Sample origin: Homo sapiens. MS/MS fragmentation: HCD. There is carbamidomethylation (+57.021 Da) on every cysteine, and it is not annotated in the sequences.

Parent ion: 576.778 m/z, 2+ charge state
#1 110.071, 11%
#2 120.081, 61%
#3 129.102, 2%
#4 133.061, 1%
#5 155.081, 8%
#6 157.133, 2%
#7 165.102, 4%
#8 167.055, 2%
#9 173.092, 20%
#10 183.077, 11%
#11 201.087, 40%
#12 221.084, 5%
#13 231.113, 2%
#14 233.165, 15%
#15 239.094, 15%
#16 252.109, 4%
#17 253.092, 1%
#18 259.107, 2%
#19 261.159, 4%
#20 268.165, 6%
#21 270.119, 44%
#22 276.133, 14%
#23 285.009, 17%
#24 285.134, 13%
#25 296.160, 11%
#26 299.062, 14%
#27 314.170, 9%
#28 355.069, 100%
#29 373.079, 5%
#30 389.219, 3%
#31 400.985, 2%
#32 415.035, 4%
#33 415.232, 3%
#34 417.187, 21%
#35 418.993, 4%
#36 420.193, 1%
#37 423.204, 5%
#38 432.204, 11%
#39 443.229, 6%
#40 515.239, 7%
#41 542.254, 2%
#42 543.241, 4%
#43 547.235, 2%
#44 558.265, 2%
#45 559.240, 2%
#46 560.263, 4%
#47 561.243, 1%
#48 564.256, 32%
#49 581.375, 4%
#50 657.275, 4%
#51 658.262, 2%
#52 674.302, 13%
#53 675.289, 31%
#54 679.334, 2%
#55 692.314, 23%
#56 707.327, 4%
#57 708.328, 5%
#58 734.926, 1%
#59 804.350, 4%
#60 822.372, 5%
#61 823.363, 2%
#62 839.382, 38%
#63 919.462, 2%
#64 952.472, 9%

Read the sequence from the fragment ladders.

With m/z 576.778 and charge 2+, the precursor has a neutral mass of 1151.541 Da.

From the C-terminus, the y series, with water plus one proton (19.018) as its origin:
y1 133.061: +114.043 = N
y2 270.119: +137.058 = H
y3 417.187: +147.068 = F
y4 564.256: +147.069 = F
y5 692.314: +128.058 = Q
y6 839.382: +147.068 = F
y7 952.472: +113.090 = L/I
Remainder from the last y ion to MH+: 200.08 = perhaps A + E (order unknown)

b ladder, read from the N-terminal end, beginning with a proton (1.007):
b2 201.087: +200.080 = perhaps A + E (order unknown)
b3 314.170: +113.083 = L/I

From these steps alone: [200.080]LFQFFHN. Each L may be isoleucine.

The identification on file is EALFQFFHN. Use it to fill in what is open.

EA weighs 200.080, for the gap of 200.080.
Calculated mass 1151.540 Da; observed 1151.541 Da.

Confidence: 99%
Ions assigned:
| m/z | ion |
|---|---|
| 133.061 | y1 |
| 270.119 | y2 |
| 417.187 | y3 |
| 564.256 | y4 |
| 692.314 | y5 |
| 839.382 | y6 |
| 420.193 | y6 2+ |
| 952.472 | y7 |
| 201.087 | b2 |
| 314.170 | b3 |
| 252.109 | y2-H2O |
| 253.092 | y2-NH3 |
| 675.289 | y5-NH3 |
| 183.077 | b2-H2O |
| 296.160 | b3-H2O |
| 443.229 | b4-H2O |
| 173.092 | a2 |
| 233.165 | int(LF-CO) |
| 261.159 | int(LF) |
| 276.133 | int(FQ) |
| 285.134 | int(FH) |
| 389.219 | int(LFQ) |
| 423.204 | int(FQF) |
| 432.204 | int(FFH) |
| 560.263 | int(QFFH) |
| 110.071 | imm H |
| 120.081 | imm F |